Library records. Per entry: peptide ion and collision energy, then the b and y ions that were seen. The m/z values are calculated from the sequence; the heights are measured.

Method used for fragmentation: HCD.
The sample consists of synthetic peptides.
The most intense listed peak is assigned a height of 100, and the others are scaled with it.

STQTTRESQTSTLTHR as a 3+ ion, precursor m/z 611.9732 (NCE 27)
156.593[1%] "y2++"
175.119[7%] "y1"
189.087[31%] "b2"
263.658[3%] "y4++"
312.178[5%] "y2"
314.182[6%] "y5++"
317.146[5%] "b3"
338.175[1%] "b6++"
357.698[11%] "y6++"
402.696[2%] "b7++"
408.222[11%] "y7++"
413.226[26%] "y3"
418.193[6%] "b4"
446.212[5%] "b8++"
472.251[2%] "y8++"
510.241[9%] "b9++"
515.767[4%] "y9++"
526.310[22%] "y4"
560.765[12%] "b10++"
580.289[2%] "y10++"
604.281[2%] "b11++"
627.357[36%] "y5"
658.339[7%] "y11++"
675.342[4%] "b6"
708.863[30%] "y12++"
714.389[40%] "y6"
759.387[92%] "y13++"
761.871[2%] "b14++"
804.385[7%] "b7"
815.437[50%] "y7"
823.416[100%] "y14++"
830.400[3%] "b15++"
873.940[3%] "y15++"
891.417[9%] "b8"
943.496[4%] "y8"
1019.475[10%] "b9"
1030.528[2%] "y9"
1120.523[4%] "b10"
1159.570[1%] "y10"
1207.555[2%] "b11"
1308.603[1%] "b12"

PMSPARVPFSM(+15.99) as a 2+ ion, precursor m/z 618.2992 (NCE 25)
166.053[84%] "y1"
229.101[100%] "b2"
253.085[43%] "y2"
316.133[96%] "b3"
370.200[1%] "b7++"
400.154[4%] "y3"
418.726[3%] "b8++"
460.737[17%] "y8++"
484.222[2%] "b5"
492.260[5%] "b9++"
497.206[44%] "y4"
504.253[25%] "y9++"
535.776[10%] "b10++"
569.773[5%] "y10++"
596.275[7%] "y5"
640.324[8%] "b6"
739.392[26%] "b7"
752.376[3%] "y6"
823.413[4%] "y7"
836.445[3%] "b8"
920.466[66%] "y8"
983.513[16%] "b9"
1007.498[93%] "y9"
1070.545[12%] "b10"
1138.538[16%] "y10"

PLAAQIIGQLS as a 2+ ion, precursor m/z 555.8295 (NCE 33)
106.050[9%] "y1"
211.144[16%] "b2"
219.134[35%] "y2"
282.181[53%] "b3"
347.193[2%] "y3"
353.218[13%] "b4"
404.214[3%] "y4"
481.277[52%] "b5"
517.298[3%] "y5"
594.361[100%] "b6"
707.445[26%] "b7"
764.466[9%] "b8"
892.525[30%] "b9"
1005.609[1%] "b10"